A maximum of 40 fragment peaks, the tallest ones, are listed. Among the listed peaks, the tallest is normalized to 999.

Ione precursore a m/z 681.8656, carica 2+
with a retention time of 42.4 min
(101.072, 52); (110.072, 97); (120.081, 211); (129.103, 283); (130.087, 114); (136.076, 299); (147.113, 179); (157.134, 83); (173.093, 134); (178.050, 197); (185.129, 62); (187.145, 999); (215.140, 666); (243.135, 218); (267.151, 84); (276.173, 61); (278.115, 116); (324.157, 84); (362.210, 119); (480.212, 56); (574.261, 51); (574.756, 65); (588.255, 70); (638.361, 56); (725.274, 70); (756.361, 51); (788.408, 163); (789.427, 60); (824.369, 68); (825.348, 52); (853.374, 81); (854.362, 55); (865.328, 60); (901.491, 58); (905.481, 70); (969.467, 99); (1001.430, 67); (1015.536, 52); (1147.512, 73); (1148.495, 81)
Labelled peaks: 147.113 (y1+) | 788.408 (y7+) | 901.491 (y8+) | 1015.536 (y9+) | 185.129 (b2+) | 129.103 (y1-H2O+) | 130.087 (y1-NH3+) | 157.134 (a2+) | 110.072 (H immonium) | 136.076 (Y immonium)
Best hit: ALYNIGNVYHAK - 0.90
Modifications: none
Molecular formula: C63H95N17O17
Calculated monoisotopic mass: 1361.7092 Da
Explained intensity: 25%
Cleavages seen: 5 of 11
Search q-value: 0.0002
Observed mass: 1361.717 Da
Residues the ladder does not order: A1-L2, G6-A11

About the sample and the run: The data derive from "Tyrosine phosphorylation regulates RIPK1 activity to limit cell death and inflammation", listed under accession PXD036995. The material is from Homo sapiens. Sample details: strain: HEK293T; material: cells; genotype: overexpression of Flag-tagged human RIPK1; treatment: anti-Flag pull-down of Flag-RIPK1; extract: anti-Flag immunoprecipitate, in-gel tryptic digest. The enzyme used for digestion was trypsin. The spectra come from Orbitrap Fusion, and fragmentation was by HCD.